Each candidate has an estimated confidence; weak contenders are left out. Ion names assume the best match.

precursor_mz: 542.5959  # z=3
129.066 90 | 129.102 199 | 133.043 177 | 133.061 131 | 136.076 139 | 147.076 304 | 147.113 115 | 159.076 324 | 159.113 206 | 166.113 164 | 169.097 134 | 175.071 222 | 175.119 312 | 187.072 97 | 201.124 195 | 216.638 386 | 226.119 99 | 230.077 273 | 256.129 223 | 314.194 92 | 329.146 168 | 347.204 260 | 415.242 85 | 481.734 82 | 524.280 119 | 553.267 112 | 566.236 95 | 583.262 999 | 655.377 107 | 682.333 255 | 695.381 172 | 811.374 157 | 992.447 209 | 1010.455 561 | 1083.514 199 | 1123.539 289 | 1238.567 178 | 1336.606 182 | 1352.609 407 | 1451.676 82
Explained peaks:
175.12: y(1)
166.11: y(2)^2
216.64: y(3)^2
583.26: y(4)
682.33: y(5)
811.37: y(6)
187.07: b(2)
655.38: b(6)
314.19: y(2)-NH3
415.24: y(3)-NH3
566.24: y(4)-NH3
524.28: b(5)-H2O
159.08: a(2)
133.04: imm. C(cam)
Top candidate: DANKLLC[Carbamidomethyl]EVC[Trioxidation]TRR (highly likely)
Modified residues: carbamidomethylation on C7 and trioxidation on C10
Theoretical neutral mass: 1624.7661 Da
Precursor mass error: -0.2 ppm
Cleavages seen: 8 of 12
Source protein: Ubiquitin carboxyl-terminal hydrolase 16 (USP16, Q9Y5T5)
Protein positions: 648-660
Neutral mass: 1624.766 Da
Order taken from the database: D1-A2, N3-L6

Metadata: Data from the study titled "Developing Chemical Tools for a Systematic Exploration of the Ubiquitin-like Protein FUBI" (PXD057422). The sample originates from Homo sapiens. Recorded for this sample: strain: HEK293T; material: cell lysate pulldown; extract: neutravidin affinity pulldown. Protease: trypsin. Instrument = Orbitrap Exploris 480. Note that fragments of known charge are reported as if singly charged.